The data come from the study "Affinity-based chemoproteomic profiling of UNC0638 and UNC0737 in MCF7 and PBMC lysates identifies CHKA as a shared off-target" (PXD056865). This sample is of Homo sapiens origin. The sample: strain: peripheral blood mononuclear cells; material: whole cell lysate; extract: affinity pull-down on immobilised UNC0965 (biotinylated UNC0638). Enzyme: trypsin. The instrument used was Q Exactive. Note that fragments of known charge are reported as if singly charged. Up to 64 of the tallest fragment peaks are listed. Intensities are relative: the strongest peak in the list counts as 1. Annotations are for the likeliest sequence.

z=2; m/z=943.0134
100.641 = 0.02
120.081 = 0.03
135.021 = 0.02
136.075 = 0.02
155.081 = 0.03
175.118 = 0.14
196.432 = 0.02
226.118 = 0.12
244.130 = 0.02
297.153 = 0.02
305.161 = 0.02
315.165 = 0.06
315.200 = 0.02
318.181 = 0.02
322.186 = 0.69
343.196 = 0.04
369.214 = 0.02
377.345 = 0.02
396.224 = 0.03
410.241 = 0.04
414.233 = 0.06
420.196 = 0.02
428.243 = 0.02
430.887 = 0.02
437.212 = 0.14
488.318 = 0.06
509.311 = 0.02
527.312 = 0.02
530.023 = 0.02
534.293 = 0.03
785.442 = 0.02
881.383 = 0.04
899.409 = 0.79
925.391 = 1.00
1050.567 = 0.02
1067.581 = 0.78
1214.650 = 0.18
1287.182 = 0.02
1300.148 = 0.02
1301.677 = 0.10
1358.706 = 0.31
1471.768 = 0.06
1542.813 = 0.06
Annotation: imm. F = 120.08; b2-H2O = 155.08; y1 = 175.12; b3-H2O = 226.12; b3 = 244.13; a4 = 315.20; b4 = 343.20; b5-H2O = 396.22; b5 = 414.23; y4 = 488.32; b6-H2O = 509.31; b6 = 527.31; y11++ = 534.29; y7 = 785.44; y11-NH3 = 1050.57; y11 = 1067.58; y12 = 1214.65; y13 = 1301.68; y14 = 1358.71; y15 = 1471.77; y16 = 1542.81
Best candidate: ATAVALGSFPAGGPAELSLR [0.99]
Mods: none; Chemical formula: C84H137N23O26; Intensity explained: 41%; Bonds covered: 10 of 19; Organism: Homo sapiens; Neutral mass: 1884.012 Da